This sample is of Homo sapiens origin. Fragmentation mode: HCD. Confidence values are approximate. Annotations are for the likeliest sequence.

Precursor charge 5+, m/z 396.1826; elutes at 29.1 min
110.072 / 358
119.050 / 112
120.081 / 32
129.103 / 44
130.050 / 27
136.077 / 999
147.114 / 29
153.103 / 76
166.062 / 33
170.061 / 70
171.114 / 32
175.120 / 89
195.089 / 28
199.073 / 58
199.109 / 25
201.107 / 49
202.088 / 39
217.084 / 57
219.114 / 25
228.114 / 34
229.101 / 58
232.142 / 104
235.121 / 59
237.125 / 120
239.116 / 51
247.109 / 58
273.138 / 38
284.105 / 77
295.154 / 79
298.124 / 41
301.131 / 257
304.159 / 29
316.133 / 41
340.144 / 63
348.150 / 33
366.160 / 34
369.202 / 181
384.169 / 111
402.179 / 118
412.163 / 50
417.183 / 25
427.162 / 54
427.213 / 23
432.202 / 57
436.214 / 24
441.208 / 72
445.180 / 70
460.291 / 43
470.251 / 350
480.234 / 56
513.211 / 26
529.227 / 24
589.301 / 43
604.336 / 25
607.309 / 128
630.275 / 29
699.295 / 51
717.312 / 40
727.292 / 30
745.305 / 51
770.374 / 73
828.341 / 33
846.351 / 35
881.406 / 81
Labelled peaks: 175.120 (y1+ +R); 232.142 (y2+ +G); 369.202 (y3+ +H); 470.251 (y4+ +T); 607.309 (y5+ +H); 304.159 (y5++); 770.374 (y6+ +Y); 436.214 (y7++ +T); 402.179 (b3+ +TYH); 630.275 (b5+ +PM); 717.312 (b6+ +S); 846.351 (b7+ +E); 589.301 (y5-H2O+); 295.154 (y5-H2O++); 427.213 (y7-H2O++); 247.109 (b2-H2O+); 384.169 (b3-H2O+); 699.295 (b6-H2O+); 828.341 (b7-H2O+); 237.125 (a2+); 171.114 (int(PT-CO)); 195.089 (int(HG)); 199.073 (int(SE-H2O)); 199.109 (int(PT)); 201.107 (int(PM-CO)); 217.084 (int(SE)); 229.101 (int(PM)); 235.121 (int(HP)); 239.116 (int(HT)); 273.138 (int(YH-CO)); 298.124 (int(PMS-H2O)); 301.131 (int(YH)); 316.133 (int(PMS)); 366.160 (int(HPM)); 445.180 (int(PMSE)); 529.227 (int(YHPM)); 110.072 (immonium H); 136.077 (immonium Y)
Peptide: TYHPMSEYPTYHTHGR, high
Intensity explained: 76%
Measured neutral mass: 1975.877 Da
Order taken from the database: T1-H3, P4-M5, Y8-P9